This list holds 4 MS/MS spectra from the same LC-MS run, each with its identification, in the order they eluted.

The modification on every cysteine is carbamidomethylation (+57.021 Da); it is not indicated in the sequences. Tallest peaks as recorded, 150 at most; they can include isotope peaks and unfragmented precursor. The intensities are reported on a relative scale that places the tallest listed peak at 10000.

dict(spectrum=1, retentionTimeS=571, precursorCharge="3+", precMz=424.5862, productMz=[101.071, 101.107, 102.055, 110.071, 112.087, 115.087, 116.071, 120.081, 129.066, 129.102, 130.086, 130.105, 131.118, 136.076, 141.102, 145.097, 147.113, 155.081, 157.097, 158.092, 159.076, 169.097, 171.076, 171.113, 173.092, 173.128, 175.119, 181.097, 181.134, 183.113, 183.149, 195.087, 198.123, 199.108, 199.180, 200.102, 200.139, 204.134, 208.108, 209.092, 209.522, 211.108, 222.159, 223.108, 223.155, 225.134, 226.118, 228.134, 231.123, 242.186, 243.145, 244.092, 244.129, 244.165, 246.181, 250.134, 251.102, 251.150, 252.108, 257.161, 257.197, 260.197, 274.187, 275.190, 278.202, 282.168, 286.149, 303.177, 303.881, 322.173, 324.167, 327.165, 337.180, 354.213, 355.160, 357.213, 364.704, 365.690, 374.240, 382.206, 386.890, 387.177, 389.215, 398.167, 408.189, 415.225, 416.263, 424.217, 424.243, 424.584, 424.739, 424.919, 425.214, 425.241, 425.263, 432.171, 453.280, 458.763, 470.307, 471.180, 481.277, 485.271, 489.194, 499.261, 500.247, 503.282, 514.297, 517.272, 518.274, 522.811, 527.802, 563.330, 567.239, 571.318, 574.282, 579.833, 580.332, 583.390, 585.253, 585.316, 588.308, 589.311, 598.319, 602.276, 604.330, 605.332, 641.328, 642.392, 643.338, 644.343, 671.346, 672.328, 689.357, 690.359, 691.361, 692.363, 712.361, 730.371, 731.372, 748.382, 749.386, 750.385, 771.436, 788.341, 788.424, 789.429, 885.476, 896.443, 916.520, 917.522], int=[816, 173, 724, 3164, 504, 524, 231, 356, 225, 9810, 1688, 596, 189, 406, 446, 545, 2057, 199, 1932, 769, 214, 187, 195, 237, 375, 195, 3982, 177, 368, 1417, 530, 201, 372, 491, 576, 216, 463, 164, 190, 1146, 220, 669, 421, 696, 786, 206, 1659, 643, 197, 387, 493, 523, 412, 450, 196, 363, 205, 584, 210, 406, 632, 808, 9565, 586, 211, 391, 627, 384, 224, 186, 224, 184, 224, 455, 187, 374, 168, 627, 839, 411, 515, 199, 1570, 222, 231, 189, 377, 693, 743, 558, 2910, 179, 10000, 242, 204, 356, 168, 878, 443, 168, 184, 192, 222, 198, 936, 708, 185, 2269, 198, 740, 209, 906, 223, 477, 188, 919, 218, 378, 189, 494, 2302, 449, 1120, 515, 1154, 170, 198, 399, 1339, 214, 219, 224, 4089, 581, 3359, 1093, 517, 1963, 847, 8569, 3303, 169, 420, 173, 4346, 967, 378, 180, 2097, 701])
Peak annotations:
y1 +R	175.119
y2 +V	274.187
y3 +D	389.215
y4 +Q	517.272
y5 +A	588.308
y6 +T	689.357
y7 +V	788.424
y8 +K	916.520
y8^2	458.763
y9^2 +K	522.811
y10^2 +N	579.833
y10^3	386.890
b2 +LN	228.134
b5 +KKV	583.390
y1-NH3	158.092
y2-NH3	257.161
y4-H2O	499.261
y4-NH3	500.247
y4-H2O^2	250.134
y6-H2O	671.346
y6-NH3	672.328
y9-NH3^2	514.297
y10-NH3^2	571.318
b2-NH3	211.108
a2	200.139
prec^3	424.584
internal-NKKV	470.307
imm Q	101.071
imm K	101.107
imm R-NH3	112.087
y2+i	275.190
prec^3+i	424.919
y4+i	518.274
y10^2+i	580.332
y5+i	589.311
y6+i	690.359
y7+i	789.429
y8+i	917.522
Candidates:
* LNKKVTAQDVR (very strong, 99%)

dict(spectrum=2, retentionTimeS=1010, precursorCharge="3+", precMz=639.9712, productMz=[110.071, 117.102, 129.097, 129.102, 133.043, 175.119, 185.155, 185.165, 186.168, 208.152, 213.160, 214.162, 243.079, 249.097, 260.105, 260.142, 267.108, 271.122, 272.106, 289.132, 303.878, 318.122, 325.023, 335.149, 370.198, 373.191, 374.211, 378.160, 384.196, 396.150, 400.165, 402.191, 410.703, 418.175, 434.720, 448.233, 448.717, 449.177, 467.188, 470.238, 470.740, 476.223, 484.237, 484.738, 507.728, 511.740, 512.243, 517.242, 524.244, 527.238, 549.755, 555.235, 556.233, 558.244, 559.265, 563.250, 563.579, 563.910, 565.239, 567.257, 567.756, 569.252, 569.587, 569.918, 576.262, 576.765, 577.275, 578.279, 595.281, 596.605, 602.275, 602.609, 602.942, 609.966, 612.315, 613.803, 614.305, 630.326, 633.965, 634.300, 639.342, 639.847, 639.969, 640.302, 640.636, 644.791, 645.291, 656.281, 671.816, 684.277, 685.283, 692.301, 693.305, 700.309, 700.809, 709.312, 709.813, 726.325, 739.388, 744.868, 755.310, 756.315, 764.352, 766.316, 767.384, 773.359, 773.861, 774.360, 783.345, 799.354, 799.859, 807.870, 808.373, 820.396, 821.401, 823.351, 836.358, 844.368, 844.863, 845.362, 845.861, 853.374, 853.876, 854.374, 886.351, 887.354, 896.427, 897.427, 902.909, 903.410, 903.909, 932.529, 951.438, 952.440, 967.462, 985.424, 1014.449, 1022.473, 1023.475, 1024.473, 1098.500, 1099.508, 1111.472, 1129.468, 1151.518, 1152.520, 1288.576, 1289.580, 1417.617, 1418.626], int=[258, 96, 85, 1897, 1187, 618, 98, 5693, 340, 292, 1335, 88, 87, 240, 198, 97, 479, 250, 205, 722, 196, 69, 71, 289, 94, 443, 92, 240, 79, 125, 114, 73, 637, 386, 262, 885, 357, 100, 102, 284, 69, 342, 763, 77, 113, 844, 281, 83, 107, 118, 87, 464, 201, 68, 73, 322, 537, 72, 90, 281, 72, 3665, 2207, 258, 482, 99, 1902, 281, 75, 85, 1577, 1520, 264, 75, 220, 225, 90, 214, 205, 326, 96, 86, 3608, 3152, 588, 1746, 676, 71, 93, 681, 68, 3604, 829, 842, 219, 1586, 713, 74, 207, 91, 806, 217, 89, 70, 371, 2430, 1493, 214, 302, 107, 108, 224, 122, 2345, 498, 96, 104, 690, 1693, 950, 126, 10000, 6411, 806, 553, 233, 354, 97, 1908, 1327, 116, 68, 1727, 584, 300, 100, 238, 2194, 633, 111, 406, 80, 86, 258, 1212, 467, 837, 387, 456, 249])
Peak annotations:
y1 +R	175.119
y2 +C	335.149
y3 +L	448.233
y4 +E	577.275
y5 +D	692.301
y6 +K	820.396
y6^2	410.703
y7 +M	951.438
y7^2	476.223
y8 +A	1022.473
y8^2	511.740
y9 +E	1151.518
y9^2	576.262
y10 +H	1288.576
y10^2	644.791
y11 +E	1417.617
y11^2	709.312
y12^2 +K	773.359
y13^2 +C	853.374
y13^3	569.252
y14^2 +V	902.909
y14^3	602.275
b2 +LV	213.160
b3 +C	373.191
b5 +KE	630.326
b6 +H	767.384
b6^2	384.196
b7 +E	896.427
b7^2	448.717
b8 +A	967.462
b8^2	484.237
b9 +M	1098.500
b9^2	549.755
b10^2 +K	613.803
y2-NH3	318.122
y4-H2O	559.265
y6-NH3^2	402.191
y9-H2O^2	567.257
y11-H2O^2	700.309
y12-H2O^2	764.352
y13-H2O^2	844.368
y13-NH3^2	844.863
b5-H2O	612.315
a2	185.165
a6	739.388
prec-H2O^3	633.965
prec-NH3^3	634.300
prec^3	639.969
internal-EH-H2O	249.097
internal-VC	260.105
internal-MK	260.142
internal-EH	267.108
internal-CK	289.132
internal-EHE	396.150
internal-CKE-H2O	400.165
internal-CKE	418.175
internal-EHEA	467.188
internal-VCKE	517.242
internal-KEHE	524.244
internal-CKEH	555.235
imm H	110.071
imm C(cam)	133.043
a2+i	186.168
b2+i	214.162
b8^2+i	484.738
y8^2+i	512.243
internal-CKEH+i	556.233
y9-H2O^2+i	567.756
y13^3+i	569.587
y13^3+2i	569.918
y9^2+i	576.765
y4+i	578.279
y14^3+i	602.609
y14^3+2i	602.942
b10^2+i	614.305
prec^3+i	640.302
prec^3+2i	640.636
y10^2+i	645.291
y5+i	693.305
y11-H2O^2+i	700.809
y11^2+i	709.813
y12^2+i	773.861
y12^2+2i	774.360
y6+i	821.401
y13-NH3^2+i	845.362
y13-NH3^2+2i	845.861
y13^2+i	853.876
y13^2+2i	854.374
b7+i	897.427
y14^2+i	903.410
y14^2+2i	903.909
y7+i	952.440
y8+i	1023.475
y8+2i	1024.473
b9+i	1099.508
y9+i	1152.520
y10+i	1289.580
y11+i	1418.626
Candidates:
* LVCKEHEAMKDELCR (very strong, 99%)

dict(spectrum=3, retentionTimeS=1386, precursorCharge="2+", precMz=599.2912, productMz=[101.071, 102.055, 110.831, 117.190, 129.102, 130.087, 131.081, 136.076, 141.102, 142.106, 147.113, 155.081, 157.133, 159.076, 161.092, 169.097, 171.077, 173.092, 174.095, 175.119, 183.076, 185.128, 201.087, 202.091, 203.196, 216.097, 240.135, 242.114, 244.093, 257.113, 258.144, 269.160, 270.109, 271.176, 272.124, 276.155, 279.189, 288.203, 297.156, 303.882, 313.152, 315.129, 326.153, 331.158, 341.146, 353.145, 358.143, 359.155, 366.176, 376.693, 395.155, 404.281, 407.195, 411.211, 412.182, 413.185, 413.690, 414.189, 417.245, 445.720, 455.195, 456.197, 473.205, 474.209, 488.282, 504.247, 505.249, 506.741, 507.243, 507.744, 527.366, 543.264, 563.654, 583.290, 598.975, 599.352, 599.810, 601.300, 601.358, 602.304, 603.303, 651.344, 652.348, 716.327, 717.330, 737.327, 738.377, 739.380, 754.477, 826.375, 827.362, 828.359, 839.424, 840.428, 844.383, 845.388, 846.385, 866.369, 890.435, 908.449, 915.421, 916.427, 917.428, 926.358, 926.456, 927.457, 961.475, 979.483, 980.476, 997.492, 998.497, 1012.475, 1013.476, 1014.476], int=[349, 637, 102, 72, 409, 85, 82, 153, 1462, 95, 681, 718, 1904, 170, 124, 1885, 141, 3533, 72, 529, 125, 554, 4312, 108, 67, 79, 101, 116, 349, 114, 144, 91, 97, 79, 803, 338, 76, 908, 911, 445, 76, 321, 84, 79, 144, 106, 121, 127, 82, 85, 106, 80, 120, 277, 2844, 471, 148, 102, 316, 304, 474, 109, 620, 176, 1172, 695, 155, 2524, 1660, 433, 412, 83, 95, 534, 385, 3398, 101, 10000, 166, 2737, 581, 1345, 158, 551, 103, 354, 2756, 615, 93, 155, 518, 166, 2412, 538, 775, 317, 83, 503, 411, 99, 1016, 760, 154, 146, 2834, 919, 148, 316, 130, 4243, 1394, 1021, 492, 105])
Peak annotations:
y1 +R	175.119
y2 +L	288.203
y3 +E	417.245
y4 +A	488.282
y5 +Y	651.344
y6 +S	738.377
y7 +T	839.424
y8 +S	926.456
y9 +A	997.492
b2 +AE	201.087
b3 +A	272.124
b4 +S	359.155
y2-NH3	271.176
y7-H2O^2	411.211
y8-H2O	908.449
y9-H2O	979.483
b2-H2O	183.076
b4-H2O	341.146
a2	173.092
a4	331.158
internal-AS-CO	131.081
internal-AS	159.076
imm E	102.055
imm Y	136.076
a2+i	174.095
b2+i	202.091
y5+i	652.348
y6+i	739.380
y7+i	840.428
y8+i	927.457
y9+i	998.497
Candidates:
* AEASTSYAELR (very strong, 99%)

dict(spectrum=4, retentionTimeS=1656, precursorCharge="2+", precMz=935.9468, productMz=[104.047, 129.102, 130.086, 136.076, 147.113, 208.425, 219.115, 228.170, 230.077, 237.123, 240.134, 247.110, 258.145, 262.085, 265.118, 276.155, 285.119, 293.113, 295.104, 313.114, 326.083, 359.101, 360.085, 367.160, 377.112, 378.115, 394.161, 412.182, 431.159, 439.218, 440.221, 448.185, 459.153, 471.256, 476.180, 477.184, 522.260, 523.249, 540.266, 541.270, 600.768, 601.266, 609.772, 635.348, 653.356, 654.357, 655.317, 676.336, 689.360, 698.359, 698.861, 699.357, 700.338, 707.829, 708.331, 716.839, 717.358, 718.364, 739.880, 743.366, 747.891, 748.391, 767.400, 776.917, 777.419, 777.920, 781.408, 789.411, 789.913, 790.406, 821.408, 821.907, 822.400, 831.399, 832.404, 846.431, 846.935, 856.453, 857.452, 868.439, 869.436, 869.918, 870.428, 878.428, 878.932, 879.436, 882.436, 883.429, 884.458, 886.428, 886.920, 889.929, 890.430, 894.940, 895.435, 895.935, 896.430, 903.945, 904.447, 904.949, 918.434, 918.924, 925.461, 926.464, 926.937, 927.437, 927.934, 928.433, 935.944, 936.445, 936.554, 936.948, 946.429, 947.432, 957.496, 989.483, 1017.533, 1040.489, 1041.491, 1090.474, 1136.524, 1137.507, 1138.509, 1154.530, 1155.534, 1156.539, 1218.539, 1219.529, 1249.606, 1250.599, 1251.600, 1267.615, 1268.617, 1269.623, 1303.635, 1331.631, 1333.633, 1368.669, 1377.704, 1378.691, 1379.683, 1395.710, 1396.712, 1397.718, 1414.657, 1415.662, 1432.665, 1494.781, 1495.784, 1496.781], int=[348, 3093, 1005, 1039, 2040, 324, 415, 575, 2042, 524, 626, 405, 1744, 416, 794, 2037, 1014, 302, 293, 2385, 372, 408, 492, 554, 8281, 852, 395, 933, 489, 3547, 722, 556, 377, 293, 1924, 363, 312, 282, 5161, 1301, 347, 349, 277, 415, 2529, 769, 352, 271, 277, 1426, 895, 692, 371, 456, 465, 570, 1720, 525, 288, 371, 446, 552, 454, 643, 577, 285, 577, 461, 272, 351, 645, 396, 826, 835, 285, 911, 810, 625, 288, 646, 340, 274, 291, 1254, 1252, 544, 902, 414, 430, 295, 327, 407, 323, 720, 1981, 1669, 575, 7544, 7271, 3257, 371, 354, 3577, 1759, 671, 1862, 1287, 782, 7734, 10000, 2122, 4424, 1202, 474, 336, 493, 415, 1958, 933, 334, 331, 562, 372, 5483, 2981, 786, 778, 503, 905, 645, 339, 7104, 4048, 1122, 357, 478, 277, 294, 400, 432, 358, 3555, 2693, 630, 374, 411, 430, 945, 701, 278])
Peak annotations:
y1 +K	147.113
y2 +E	276.155
y3 +Y	439.218
y4 +T	540.266
y5 +I	653.356
y6 +Q	781.408
y7 +S	868.439
y8 +G	925.461
y9 +D	1040.489
y10 +N	1154.530
y11 +L	1267.615
y12 +K	1395.710
y12^2	698.359
y13 +V	1494.781
y13^2	747.891
y14^2 +M[Oxidation]	821.408
y15^2 +N	878.428
b2 +DN	230.077
b3 +M[Oxidation]	377.112
b4 +V	476.180
b6 +KL	717.358
b7 +N	831.399
b8 +D	946.429
b10 +GS	1090.474
b11 +Q	1218.539
b11^2	609.772
b12 +I	1331.631
b13 +T	1432.665
b13^2	716.839
y1-H2O	129.102
y1-NH3	130.086
y2-H2O	258.145
y4-H2O	522.260
y10-H2O	1136.524
y10-NH3	1137.507
y11-H2O	1249.606
y12-H2O	1377.704
y12-NH3	1378.691
y14-CH4SO^2	789.411
y15-CH4SO^2	846.431
y15-NH3^2	869.918
b3-CH4SO	313.114
b3-H2O	359.101
b3-NH3	360.085
b4-CH4SO	412.182
b4-NH3	459.153
b6-NH3	700.338
b7-CH4SO	767.400
b8-CH4SO	882.436
b11-H2O^2	600.768
b11-NH3^2	601.266
b13-CH4SO	1368.669
b13-H2O	1414.657
b13-H2O^2	707.829
b13-NH3^2	708.331
a4	448.185
a6	689.360
a8	918.434
a12	1303.635
prec-CH4SO^2	903.945
prec-H2O^2	926.937
prec-NH3^2	927.437
prec^2	935.944
internal-M[Oxidation]V-CO	219.115
internal-VK	228.170
internal-TY-CO	237.123
internal-M[Oxidation]V	247.110
internal-NM[Oxidation]	262.085
internal-TY	265.118
internal-YE	293.113
internal-TYE	394.161
internal-KLND	471.256
imm Y	136.076
b3+i	378.115
y3+i	440.221
b4+i	477.184
y4+i	541.270
y5+i	654.357
y12^2+i	698.861
y12^2+2i	699.357
b6+i	718.364
y13^2+i	748.391
y14-CH4SO^2+i	789.913
y14^2+i	821.907
b7+i	832.404
y15-CH4SO^2+i	846.935
y7+i	869.436
y15-NH3^2+i	870.428
y15^2+i	878.932
y15^2+2i	879.436
prec-CH4SO^2+i	904.447
prec-CH4SO^2+2i	904.949
y8+i	926.464
prec-NH3^2+i	927.934
prec-NH3^2+2i	928.433
prec^2+i	936.445
prec^2+2i	936.948
b8+i	947.432
y9+i	1041.491
y10-NH3+i	1138.509
y10+i	1155.534
y10+2i	1156.539
y11-H2O+i	1250.599
y11-H2O+2i	1251.600
y11+i	1268.617
y11+2i	1269.623
y12-NH3+i	1379.683
y12+i	1396.712
y12+2i	1397.718
b13-H2O+i	1415.662
y13+i	1495.784
y13+2i	1496.781
Candidates:
* DNM[Oxidation]VKLNDGSQITYEK (very strong, 99%)

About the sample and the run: The material is from Homo sapiens. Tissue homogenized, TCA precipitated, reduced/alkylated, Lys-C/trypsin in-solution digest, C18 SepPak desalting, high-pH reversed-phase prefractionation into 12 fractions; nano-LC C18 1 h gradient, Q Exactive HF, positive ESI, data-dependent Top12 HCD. The sample: material: right atrium biopsy; clinical group: mitral valve regurgitation; fraction: 1. For digestion, trypsin was used. The spectra were recorded with HCD fragmentation.